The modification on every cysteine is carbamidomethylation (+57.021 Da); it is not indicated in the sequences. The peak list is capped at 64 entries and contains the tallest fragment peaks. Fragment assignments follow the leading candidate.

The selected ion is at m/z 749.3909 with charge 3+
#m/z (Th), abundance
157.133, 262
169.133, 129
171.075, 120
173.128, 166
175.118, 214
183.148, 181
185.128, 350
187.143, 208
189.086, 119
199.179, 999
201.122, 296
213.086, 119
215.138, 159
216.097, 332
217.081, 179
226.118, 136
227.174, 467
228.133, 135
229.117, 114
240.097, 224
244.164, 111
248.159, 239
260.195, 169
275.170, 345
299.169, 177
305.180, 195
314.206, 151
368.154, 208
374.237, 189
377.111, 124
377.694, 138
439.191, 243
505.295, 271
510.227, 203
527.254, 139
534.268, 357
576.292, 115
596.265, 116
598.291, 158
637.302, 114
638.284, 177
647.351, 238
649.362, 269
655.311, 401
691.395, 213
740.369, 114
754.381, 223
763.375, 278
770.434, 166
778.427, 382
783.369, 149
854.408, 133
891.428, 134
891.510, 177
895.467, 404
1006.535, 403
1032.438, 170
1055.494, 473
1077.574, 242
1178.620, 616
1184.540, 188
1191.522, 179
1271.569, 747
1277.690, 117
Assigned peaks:
* 201.122 = y4-17(2+)
* 228.133 = AGV internal
* 240.097 = b2-17
* 248.159 = y2
* 299.169 = AAGV internal
* 305.180 = y3
* 368.154 = b3-17
* 439.191 = b4-17
* 505.295 = y5
* 510.227 = b5-17
* 527.254 = b5
* 598.291 = b6
* 637.302 = b7-18
* 638.284 = b7-17
* 655.311 = b7
* 691.395 = y7
* 754.381 = b8
* 778.427 = y8
* 891.510 = y9
* 1006.535 = y10
* 1077.574 = y11
* 1178.620 = y12
* 1277.690 = y13
Peptide call: QQQAAAGVSQVTADLSSVSLGTK
Confidence in the match: 0.99
Not ruled out: none found
PTMs: none
Molecular formula: C93H160N28O36
Calculated monoisotopic mass: 2245.1550 Da
Share of listed intensity explained: 36%
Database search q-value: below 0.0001
Protein: Si:ch211-244b2.4 (si:ch211-244b2.4, A0A671VPP2)
Observed mass: 2245.151 Da
Residues the ladder does not order: Q1-A5, S9-Q10, S17-V18, S19-L20, T22-K23

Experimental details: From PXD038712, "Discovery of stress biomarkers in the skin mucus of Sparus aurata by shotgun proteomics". Organism: Sparus aurata. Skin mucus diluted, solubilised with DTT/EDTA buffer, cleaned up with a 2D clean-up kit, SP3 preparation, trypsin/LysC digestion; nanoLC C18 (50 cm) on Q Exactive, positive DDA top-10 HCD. Recorded for this sample: material: skin mucus; treatment: hypoxia. Proteins were proteolysed with trypsin. Source instrument: Q Exactive.